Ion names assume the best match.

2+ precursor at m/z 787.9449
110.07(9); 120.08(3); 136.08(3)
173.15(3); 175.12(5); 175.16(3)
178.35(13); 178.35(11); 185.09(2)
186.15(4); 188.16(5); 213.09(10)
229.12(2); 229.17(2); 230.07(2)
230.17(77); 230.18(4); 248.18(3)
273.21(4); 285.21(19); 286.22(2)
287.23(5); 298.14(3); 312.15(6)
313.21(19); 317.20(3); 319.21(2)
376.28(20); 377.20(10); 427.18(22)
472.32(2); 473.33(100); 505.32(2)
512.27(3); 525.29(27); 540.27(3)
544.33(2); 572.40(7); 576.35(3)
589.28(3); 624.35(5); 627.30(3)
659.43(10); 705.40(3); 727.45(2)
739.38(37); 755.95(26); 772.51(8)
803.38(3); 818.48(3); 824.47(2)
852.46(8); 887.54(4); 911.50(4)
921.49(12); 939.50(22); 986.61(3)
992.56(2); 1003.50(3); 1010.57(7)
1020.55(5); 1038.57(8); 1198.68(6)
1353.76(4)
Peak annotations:
intact tag: 230.17
PDV internal: 312.15
y(1): 376.28
b(1): 377.20
PDVD internal: 427.18
y(2): 473.33
b(3)-CH4SO: 525.29
PDVDI internal: 540.27
y(3): 572.40
b(3): 589.28
b(4)-CH4SO: 624.35
PDVDIS internal: 627.30
y(4): 659.43
b(5)-CH4SO: 739.38
p-CH4SO++: 755.95
y(5): 772.51
b(5): 803.38
b(6)-CH4SO: 852.46
y(6): 887.54
b(7)-CH4SO: 939.50
y(7): 986.61
b(7): 1003.50
b(8)-CH4SO: 1038.57
y(9): 1198.68
Hits:
#1 [+229.1629]-M[+15.9949]PDVDISVPK[+229.1629] (99%)
Matched intensity: 68%; Protein: Neuroblast differentiation-associated protein AHNAK (AHNAK, Q09666); Measured neutral mass: 1573.875 Da; Stretches of unproven order: P2-D3

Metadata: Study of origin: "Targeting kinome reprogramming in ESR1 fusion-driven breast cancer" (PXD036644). Species in the dataset: Homo sapiens and Mus musculus. Sample details: material: patient-derived xenograft tumor; clinical group: ER-positive breast cancer; fraction: 05. Protease used: trypsin. How were the spectra acquired? On LTQ Orbitrap, using HCD.